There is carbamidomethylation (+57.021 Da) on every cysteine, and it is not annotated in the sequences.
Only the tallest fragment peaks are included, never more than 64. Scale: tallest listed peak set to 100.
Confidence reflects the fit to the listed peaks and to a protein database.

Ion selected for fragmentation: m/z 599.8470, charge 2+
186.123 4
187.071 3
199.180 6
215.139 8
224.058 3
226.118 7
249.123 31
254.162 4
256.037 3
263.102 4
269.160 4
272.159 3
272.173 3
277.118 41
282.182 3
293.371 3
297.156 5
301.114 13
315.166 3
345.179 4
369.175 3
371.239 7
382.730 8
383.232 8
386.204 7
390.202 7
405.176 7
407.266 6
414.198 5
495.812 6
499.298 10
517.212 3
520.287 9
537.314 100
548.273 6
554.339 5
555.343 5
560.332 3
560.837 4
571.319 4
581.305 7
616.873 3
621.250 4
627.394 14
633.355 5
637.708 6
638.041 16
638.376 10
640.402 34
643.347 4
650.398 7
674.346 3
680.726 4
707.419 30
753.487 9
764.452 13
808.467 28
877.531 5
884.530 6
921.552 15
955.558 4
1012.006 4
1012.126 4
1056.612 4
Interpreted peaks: {"b3-H2O": 226.118, "b4-H2O": 297.156, "b4": 315.166, "y6": 640.402, "y7": 753.487, "y8": 884.530, "y9": 955.558, "y10": 1056.612}
Candidate: AATAMLPPVLSK
Confidence: 90%
Modifications: none | Formula: C54H95N13O15S | Theoretical neutral mass: 1197.6791 Da | Matched intensity: 12% | Bond coverage: 5 of 11 | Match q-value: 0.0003 | Taxon: Chaetomium thermophilum | Measured neutral mass: 1197.679 Da | Order not fixed by the main ion series: P7-K12

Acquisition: Organism(s): Thermochaetoides thermophila. Sample details: material: purified mitochondrial complex I. Proteolytic enzyme: trypsin. Mass spectrometer Orbitrap Fusion Lumos, fragmentation HCD.